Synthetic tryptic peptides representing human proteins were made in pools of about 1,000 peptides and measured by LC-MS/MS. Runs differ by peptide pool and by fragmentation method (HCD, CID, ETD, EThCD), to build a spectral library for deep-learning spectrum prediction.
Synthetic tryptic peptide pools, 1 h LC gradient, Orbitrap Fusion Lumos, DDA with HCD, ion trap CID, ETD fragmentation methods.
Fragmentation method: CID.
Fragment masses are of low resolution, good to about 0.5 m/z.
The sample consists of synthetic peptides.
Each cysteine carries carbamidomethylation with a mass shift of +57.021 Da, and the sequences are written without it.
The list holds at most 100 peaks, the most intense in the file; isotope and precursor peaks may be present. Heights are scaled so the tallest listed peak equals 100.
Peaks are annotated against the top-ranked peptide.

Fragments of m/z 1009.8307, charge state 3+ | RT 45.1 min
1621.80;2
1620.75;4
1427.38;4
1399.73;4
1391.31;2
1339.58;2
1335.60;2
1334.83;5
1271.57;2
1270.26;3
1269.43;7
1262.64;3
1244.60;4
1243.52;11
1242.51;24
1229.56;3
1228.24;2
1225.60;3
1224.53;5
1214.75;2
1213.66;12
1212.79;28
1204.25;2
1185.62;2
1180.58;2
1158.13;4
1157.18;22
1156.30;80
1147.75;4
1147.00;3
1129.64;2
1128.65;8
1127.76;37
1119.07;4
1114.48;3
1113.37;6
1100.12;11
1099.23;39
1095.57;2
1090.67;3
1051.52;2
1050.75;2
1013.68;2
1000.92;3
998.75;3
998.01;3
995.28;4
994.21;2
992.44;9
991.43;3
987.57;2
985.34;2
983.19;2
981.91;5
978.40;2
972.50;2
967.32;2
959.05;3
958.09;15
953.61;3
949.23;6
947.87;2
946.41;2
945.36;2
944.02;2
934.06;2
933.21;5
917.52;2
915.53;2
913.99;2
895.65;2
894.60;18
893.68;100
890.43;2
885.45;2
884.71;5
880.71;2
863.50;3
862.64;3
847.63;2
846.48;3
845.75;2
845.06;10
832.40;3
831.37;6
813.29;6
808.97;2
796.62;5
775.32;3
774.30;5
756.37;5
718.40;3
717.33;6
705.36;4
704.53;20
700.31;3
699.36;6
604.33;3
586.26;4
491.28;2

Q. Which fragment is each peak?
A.
b4	491.28
b5	604.33
y12++	704.53
b7	774.30
b7 isotope	775.32
b8	831.37
b8 isotope	832.40
y15++	845.06
y16++	893.68
y17++	958.09
b10	985.34
y20++	1099.23
y21++	1127.76
y22++ or b22++	1156.30
y23++	1212.79
b12-H2O	1224.53
b12-H2O isotope	1225.60
b12	1242.51
b12 isotope	1243.52
b13	1339.58
b16	1620.75
b16 isotope	1621.80

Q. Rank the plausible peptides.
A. TEEMLLGGPGQEPPPSPSLDDYVRSISR
ID confidence: almost certain

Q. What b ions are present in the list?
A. b4, b5, b7, b8, b10, b12, b13 and b16.

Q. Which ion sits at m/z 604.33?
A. Ion: b5. m/z: 604.33. Corresponds to the first 5 residues (TEEML), charge 1+.

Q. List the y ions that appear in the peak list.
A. y12, y15, y16, y17, y20, y21 and y23.

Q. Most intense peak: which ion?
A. mz=893.68; ion=y16++; description=the last 16 residues (PPPSPSLDDYVRSISR), charge 2+